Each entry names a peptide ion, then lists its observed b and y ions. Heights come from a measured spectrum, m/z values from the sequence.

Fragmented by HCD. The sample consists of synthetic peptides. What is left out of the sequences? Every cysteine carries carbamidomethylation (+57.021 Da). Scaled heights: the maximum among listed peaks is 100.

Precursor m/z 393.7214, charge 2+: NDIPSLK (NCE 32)
147.113: 12 <y1>
222.644: 5 <y4^2+>
230.077: 26 <b2>
260.197: 17 <y2>
343.161: 6 <b3>
347.229: 17 <y3>
444.282: 100 <y4>
557.366: 11 <y5>
672.393: 5 <y6>

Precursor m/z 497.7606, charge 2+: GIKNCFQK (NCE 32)
147.113: 61 <y1>
171.113: 21 <b2>
275.171: 10 <y2>
412.708: 100 <y6^2+>
422.240: 17 <y3>
469.250: 15 <y7^2+>
573.281: 11 <b5>
582.270: 26 <y4>
696.313: 79 <y5>
720.350: 8 <b6>
824.408: 64 <y6>
848.408: 9 <b7>

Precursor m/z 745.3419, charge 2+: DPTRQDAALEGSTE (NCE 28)
148.060: 31 <y1>
213.087: 5 <b2>
249.108: 100 <y2>
314.135: 13 <b3>
336.140: 9 <y3>
392.683: 5 <b7^2+>
393.162: 9 <y4>
428.201: 27 <b8^2+>
470.236: 11 <b4>
484.743: 31 <b9^2+>
522.204: 22 <y5>
549.265: 29 <b10^2+>
577.775: 18 <b11^2+>
598.294: 14 <b5>
621.291: 8 <b12^2+>
635.288: 14 <y6>
706.325: 3 <y7>
713.321: 25 <b6>
784.358: 31 <b7>
855.396: 97 <b8>
968.480: 94 <b9>
1020.448: 2 <y10>
1097.522: 85 <b10>
1154.544: 45 <b11>
1176.549: 2 <y11>
1241.576: 33 <b12>
1342.623: 2 <b13>

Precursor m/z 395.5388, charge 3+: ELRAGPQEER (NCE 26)
175.119: 16 <y1>
243.134: 1 <b2>
264.150: 1 <b5^2+>
304.162: 40 <y2>
312.677: 6 <b6^2+>
329.661: 25 <y5^2+>
358.172: 1 <y6^2+>
376.706: 1 <b7^2+>
399.235: 3 <b3>
433.204: 100 <y3>
470.272: 1 <b4>
471.741: 27 <y8^2+>
527.294: 21 <b5>
528.283: 17 <y9^2+>
561.263: 43 <y4>
658.315: 5 <y5>
715.337: 1 <y6>
752.405: 3 <b7>

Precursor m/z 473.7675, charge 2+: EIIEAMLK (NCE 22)
147.113: 11 <y1>
243.134: 30 <b2>
260.197: 13 <y2>
296.162: 1 <y5^2+>
352.704: 63 <y6^2+>
356.218: 1 <b3>
391.237: 20 <y3>
409.246: 2 <y7^2+>
462.274: 53 <y4>
485.261: 1 <b4>
591.317: 100 <y5>
704.401: 79 <y6>
817.485: 1 <y7>

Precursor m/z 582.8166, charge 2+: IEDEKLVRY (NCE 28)
243.134: 41 <b2>
338.182: 18 <y2>
339.719: 4 <y5^2+>
358.161: 23 <b3>
404.240: 14 <y6^2+>
437.251: 21 <y3>
461.753: 74 <y7^2+>
487.203: 11 <b4>
492.280: 25 <b8^2+>
526.275: 86 <y8^2+>
550.335: 51 <y4>
615.298: 6 <b5>
678.430: 37 <y5>
728.383: 9 <b6>
807.472: 35 <y6>
827.451: 5 <b7>
922.499: 100 <y7>
1051.542: 36 <y8>

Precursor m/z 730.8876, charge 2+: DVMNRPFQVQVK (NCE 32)
147.113: 86 <y1>
215.103: 46 <b2>
246.181: 79 <y2>
346.143: 7 <b3>
374.240: 28 <y3>
430.708: 3 <b7^2+>
473.308: 19 <y4>
494.737: 62 <b8^2+>
544.271: 33 <b9^2+>
558.320: 3 <y9^2+>
601.367: 6 <y5>
608.301: 14 <b10^2+>
616.287: 43 <b5>
623.840: 18 <y10^2+>
657.835: 8 <b11^2+>
673.374: 55 <y11^2+>
748.435: 3 <y6>
845.488: 28 <y7>
860.408: 23 <b7>
988.467: 78 <b8>
1087.535: 84 <b9>
1115.632: 11 <y9>
1215.594: 100 <b10>
1246.672: 14 <y10>
1314.662: 38 <b11>

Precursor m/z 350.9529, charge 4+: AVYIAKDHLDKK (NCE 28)
147.113: 68 <y1>
171.113: 17 <b2>
275.208: 44 <y2>
390.235: 11 <y3>
442.253: 18 <y7^2+>
477.772: 100 <y8^2+>
534.314: 80 <y9^2+>
615.846: 33 <y10^2+>
640.378: 16 <y5>
755.405: 38 <y6>
883.500: 15 <y7>
954.537: 20 <y8>

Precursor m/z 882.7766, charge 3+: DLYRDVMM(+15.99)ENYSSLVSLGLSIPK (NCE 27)
147.113: 9 <y1>
229.118: 18 <b2>
244.166: 99 <y2>
357.250: 45 <y3>
444.282: 17 <y4>
447.213: 17 <b7^2+>
585.252: 17 <b9^2+>
614.387: 64 <y6>
642.273: 29 <b10^2+>
723.805: 84 <b11^2+>
727.471: 24 <y7>
739.417: 18 <y14^2+>
762.378: 32 <b6>
814.503: 100 <y8>
867.379: 27 <b14^2+>
877.456: 74 <y16^2+>
893.419: 25 <b7>
913.572: 98 <y9>
1040.454: 32 <b8>
1113.688: 30 <y11>
1200.720: 40 <y12>
1283.539: 44 <b10>
1533.635: 20 <b12>

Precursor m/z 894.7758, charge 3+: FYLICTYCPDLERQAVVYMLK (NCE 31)
147.113: 16 <y1>
260.197: 14 <y2>
311.139: 100 <b2>
391.237: 5 <y3>
424.223: 42 <b3>
554.301: 19 <y4>
653.369: 6 <y5>
675.384: 4 <y11^2+>
781.424: 15 <y13^2+>
861.439: 16 <y14^2+>
942.971: 19 <y15^2+>
993.495: 23 <y16^2+>
1073.510: 58 <y17^2+>
1130.052: 20 <y18^2+>
1186.594: 17 <y19^2+>
1561.841: 6 <y13>

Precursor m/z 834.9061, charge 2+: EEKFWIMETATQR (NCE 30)
175.119: 13 <y1>
259.092: 5 <b2>
303.178: 4 <y2>
387.187: 10 <b3>
404.225: 7 <y3>
475.262: 8 <y4>
534.256: 38 <b4>
576.310: 21 <y5>
705.353: 26 <y6>
705.864: 19 <y11^2+>
720.335: 13 <b5>
770.385: 7 <y12^2+>
833.419: 8 <b6>
836.393: 82 <y7>
949.477: 78 <y8>
1135.556: 100 <y9>
1282.625: 53 <y10>
1410.720: 4 <y11>

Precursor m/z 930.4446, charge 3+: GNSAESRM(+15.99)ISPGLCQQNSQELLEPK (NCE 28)
147.113: 9 <y1>
172.072: 6 <b2>
244.166: 99 <y2>
259.104: 4 <b3>
373.208: 24 <y3>
486.292: 14 <y4>
525.238: 12 <b10^2+>
599.376: 17 <y5>
602.275: 9 <b12^2+>
658.817: 11 <b13^2+>
702.317: 4 <b7>
728.419: 8 <y6>
737.354: 7 <y12^2+>
738.832: 11 <b14^2+>
802.861: 8 <b15^2+>
849.352: 5 <b8>
856.477: 7 <y7>
870.933: 82 <y15^2+>
914.449: 24 <y16^2+>
943.509: 19 <y8>
962.436: 41 <b9>
1031.458: 13 <b19^2+>
1049.468: 100 <b10>
1057.552: 35 <y9>
1185.611: 22 <y10>
1203.542: 11 <b12>
1209.063: 9 <b22^2+>
1273.584: 12 <b23^2+>
1313.670: 17 <y11>
1316.626: 20 <b13>
1473.700: 17 <y12>
1476.657: 7 <b14>

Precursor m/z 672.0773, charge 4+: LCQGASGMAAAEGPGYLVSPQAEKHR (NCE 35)
175.119: 51 <y1>
214.122: 7 <y5^3+>
274.122: 17 <b2>
312.178: 20 <y2>
402.181: 8 <b3>
433.236: 28 <y7^2+>
440.273: 20 <y3>
459.202: 6 <b4>
476.752: 32 <y8^2+>
494.600: 27 <y13^3+>
513.607: 7 <y14^3+>
526.286: 21 <y9^2+>
530.239: 6 <b5>
569.315: 13 <y4>
582.828: 27 <y10^2+>
640.353: 20 <y5>
664.359: 24 <y11^2+>
674.293: 41 <b7>
692.870: 18 <y12^2+>
719.357: 12 <y21^3+>
741.397: 59 <y13^2+>
769.907: 66 <y14^2+>
805.333: 33 <b8>
834.429: 25 <y15^2+>
865.464: 86 <y7>
869.947: 25 <y16^2+>
876.370: 26 <b9>
905.466: 18 <y17^2+>
947.407: 11 <b10>
952.496: 100 <y8>
1006.505: 9 <y19^2+>
1051.564: 56 <y9>
1164.648: 26 <y10>
1384.733: 8 <y12>